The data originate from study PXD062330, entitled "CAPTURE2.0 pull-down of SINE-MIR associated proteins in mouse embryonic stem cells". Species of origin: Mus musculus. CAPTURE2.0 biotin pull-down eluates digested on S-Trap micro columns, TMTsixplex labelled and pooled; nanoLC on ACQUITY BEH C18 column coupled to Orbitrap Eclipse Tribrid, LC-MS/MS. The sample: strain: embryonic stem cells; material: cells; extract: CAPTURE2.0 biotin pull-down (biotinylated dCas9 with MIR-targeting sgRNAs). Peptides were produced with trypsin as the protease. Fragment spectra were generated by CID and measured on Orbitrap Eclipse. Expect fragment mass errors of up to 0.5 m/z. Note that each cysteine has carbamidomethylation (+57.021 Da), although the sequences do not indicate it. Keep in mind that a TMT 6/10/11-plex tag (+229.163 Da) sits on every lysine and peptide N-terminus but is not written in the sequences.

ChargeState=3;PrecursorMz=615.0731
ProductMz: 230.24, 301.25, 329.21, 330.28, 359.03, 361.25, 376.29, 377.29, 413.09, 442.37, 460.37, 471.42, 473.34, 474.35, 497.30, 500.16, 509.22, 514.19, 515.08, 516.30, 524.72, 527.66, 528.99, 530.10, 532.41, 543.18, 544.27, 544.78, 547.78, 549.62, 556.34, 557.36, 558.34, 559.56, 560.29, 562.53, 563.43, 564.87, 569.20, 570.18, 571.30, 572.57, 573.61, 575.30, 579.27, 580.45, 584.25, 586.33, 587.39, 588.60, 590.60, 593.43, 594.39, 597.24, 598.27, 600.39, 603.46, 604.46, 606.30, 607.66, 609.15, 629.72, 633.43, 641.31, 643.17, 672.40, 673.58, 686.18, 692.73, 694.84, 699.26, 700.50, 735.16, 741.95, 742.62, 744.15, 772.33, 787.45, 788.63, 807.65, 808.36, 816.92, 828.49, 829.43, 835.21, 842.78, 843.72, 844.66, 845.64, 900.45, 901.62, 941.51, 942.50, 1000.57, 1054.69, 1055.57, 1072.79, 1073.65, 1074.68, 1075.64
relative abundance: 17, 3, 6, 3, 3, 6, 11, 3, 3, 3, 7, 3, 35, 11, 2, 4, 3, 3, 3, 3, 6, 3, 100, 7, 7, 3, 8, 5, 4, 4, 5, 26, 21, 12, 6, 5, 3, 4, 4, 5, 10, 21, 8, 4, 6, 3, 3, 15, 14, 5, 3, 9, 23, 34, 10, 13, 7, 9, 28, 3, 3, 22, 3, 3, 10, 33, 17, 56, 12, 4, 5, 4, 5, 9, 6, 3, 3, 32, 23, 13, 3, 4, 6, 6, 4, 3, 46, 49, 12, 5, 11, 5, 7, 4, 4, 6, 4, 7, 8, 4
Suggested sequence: MVVLDKLLPK
Confidence: very high
PTMs: only the fixed ones; Calculated monoisotopic mass: 1842.1985 Da; Share of listed intensity explained: 36%; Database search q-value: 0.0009; From protein: SWI/SNF-related matrix-associated actin-dependent regulator of chromatin subfamily A member 5 (Smarca5, Q91ZW3)
Fragment annotation: 376.29 y1 +K, 473.34 y2 +P, 528.99 y5 2+ +KLL, 643.17 y7 2+ +LD, 692.73 y8 2+ +V, 741.95 y9 2+ +V, 361.25 b1 +M, 460.37 b2 +V, 672.40 b4 +VL, 787.45 b5 +D, 629.72 b7 2+ +KL, 686.18 b8 2+ +L, 586.33 y3 or y6 2+, 377.29 y1 13C, 474.35 y2 13C, 673.58 b4 13C